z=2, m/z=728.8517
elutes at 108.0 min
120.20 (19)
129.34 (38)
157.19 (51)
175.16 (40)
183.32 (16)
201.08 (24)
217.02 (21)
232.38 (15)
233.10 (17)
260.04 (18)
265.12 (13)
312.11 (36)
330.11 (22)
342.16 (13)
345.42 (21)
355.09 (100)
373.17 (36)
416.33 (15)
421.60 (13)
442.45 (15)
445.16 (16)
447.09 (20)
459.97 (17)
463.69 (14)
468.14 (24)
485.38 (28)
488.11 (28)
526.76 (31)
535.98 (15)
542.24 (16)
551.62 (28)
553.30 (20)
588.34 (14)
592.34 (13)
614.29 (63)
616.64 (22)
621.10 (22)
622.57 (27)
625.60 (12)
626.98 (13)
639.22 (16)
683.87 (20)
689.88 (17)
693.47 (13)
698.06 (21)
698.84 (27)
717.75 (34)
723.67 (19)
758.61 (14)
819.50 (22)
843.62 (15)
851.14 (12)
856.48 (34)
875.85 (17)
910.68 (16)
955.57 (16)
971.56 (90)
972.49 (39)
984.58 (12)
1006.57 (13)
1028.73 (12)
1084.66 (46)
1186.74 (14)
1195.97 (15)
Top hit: (carb)-IDTLDELEYFR 90%
Mods: carbamylation on the N-terminus
Explained intensity: 29%
Bond coverage: 7 of 10
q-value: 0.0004
Residues the ladder does not order: D2-T3, E6-L7, Y9-F10
Interpreted peaks: {"y_1": 175.16, "y_3": 485.38, "y_4": 614.29, "y_6": 856.48, "y_7": 971.56, "y_8": 1084.66, "b_1": 157.19, "b_3": 373.17, "a_1": 129.34, "F immonium": 120.20}

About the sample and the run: The specimen is from Methylorubrum extorquens PA1. Sample conditions: strain: PA1; material: bacterial cells. Peptides were produced with trypsin as the protease. Instrument: Orbitrap Fusion; fragmentation: HCD. The fragment scans are low resolution (about ±0.5 m/z).